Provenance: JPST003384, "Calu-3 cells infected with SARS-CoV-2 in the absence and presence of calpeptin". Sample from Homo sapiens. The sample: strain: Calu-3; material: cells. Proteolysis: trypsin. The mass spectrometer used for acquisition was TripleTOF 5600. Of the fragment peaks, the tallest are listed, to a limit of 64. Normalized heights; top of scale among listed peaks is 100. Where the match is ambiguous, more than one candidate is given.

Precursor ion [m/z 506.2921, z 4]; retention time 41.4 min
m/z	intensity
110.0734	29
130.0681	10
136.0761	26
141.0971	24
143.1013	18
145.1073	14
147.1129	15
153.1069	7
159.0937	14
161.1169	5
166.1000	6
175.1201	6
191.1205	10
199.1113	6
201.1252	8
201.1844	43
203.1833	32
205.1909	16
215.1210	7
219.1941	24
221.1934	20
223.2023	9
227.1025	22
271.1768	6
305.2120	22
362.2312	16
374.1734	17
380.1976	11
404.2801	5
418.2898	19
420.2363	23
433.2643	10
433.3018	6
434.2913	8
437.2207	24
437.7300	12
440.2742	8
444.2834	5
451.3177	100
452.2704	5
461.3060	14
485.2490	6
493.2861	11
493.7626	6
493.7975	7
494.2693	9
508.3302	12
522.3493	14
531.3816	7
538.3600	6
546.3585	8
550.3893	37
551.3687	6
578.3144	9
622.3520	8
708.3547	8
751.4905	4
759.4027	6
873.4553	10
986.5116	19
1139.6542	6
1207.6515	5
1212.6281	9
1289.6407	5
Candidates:
- (itraq8)-DTTHNLPEFIVK(itraq8), 99%
Mods: an iTRAQ 8-plex tag on the N-terminus and an iTRAQ 8-plex tag on K12
Molecular formula: C78[13C]14H148N22[15N]2O26
Calculated monoisotopic mass: 2021.1407 Da
Mass error: -0.7 ppm
Intensity explained: 35%
Bond coverage: 7 of 11
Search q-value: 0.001
From protein: Plexin-B2 (PLXNB2, O15031)
Protein positions: 1165-1176
Observed mass: 2021.139 Da
Residues whose order the peaks leave open: T2-H4, P7-E8, F9-I10
Peaks accounted for:
mz,ion
110.0734,H immonium
305.2120,intact tag
380.1976,b4 2+
420.2363,b1
434.2913,y1-NH3
437.2207,b5 2+
451.3177,y1
485.2490,b6-NH3 2+
493.2861,a2
493.7626,b6 2+
550.3893,y2
759.4027,b4
986.5116,b6
1212.6281,b8